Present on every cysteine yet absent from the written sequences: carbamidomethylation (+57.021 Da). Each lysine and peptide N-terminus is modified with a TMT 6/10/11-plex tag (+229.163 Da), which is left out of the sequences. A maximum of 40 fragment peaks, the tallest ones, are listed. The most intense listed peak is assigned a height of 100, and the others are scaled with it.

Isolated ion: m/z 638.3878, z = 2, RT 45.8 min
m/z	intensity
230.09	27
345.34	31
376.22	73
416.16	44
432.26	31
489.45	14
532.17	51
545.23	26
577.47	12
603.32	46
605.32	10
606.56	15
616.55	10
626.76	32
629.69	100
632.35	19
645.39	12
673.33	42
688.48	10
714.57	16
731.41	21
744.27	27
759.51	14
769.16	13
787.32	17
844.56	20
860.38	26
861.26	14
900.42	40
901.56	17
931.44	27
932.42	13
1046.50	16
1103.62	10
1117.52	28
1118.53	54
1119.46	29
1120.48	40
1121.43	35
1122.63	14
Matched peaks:
y1	376.22
y3	532.17
y4	603.32
y5	731.41
y6	844.56
y7	931.44
b2	432.26
b3	545.23
b4	673.33
b5	744.27
b7	900.42
parent-H2O^2	629.69
b7 M+1	901.56
y7 M+1	932.42
Sequence: DSIQAGVK
ID confidence: confident, 99%
Modifications: only the fixed ones
Cleavages seen: 6 of 7
Protein match: G-protein coupled receptor-associated sorting protein 1 (Gprasp1, Q5U4C1)
Position in protein: 880-887
Protein's organism: Mus musculus
Measured neutral mass: 1274.761 Da
Order taken from the database: G6-V7

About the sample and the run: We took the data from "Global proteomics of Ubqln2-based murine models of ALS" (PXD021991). The study covers Homo sapiens and Mus musculus. Sample details: material: hippocampus; tmt channels: Ubqln2 knockout and wild type littermates mixed; method: TMT10-plex SPS-MS3, Orbitrap Fusion; fraction: 4. For digestion, trypsin was used. Which fragmentation method? CID. The fragment scans are low resolution (about ±0.5 m/z).